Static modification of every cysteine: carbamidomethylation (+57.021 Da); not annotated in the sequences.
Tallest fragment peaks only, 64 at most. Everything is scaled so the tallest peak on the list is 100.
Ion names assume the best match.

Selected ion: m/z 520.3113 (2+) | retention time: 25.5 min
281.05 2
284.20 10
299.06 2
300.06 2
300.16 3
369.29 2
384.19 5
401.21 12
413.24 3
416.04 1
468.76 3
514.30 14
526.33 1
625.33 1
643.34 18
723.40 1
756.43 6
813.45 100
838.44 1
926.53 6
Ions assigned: 401.21 is y3, 514.30 is y4, 643.34 is y5, 756.43 is y6, 813.45 is y7, 926.53 is y8, 284.20 is b3, 526.33 is b5, 384.19 is y3-NH3, 625.33 is y5-H2O, 300.16 is int(GLE), 413.24 is int(IGLE)
Match: LIGLEIPER [99%]
Molecular formula: C47H82N12O14
Theoretical neutral mass: 1038.6073 Da
Intensity explained: 93%
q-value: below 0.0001
Protein: NADH-quinone oxidoreductase subunit D (nuoD, Q1D8S7)
Residues: 110-118
Neutral mass: 1038.608 Da

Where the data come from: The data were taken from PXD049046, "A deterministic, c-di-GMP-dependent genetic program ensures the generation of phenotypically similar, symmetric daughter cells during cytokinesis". Taxonomy: Myxococcus xanthus. Sample conditions: material: cells; treatment: biotin 100 µM and cephalexin 35 µg/ml; time: 4 h; medium: 1% CTT liquid medium; extract: streptavidin enrichment of biotinylated proteins, on-bead tryptic digest. Proteolytic enzyme: trypsin. These are HCD spectra acquired on Orbitrap Exploris 480.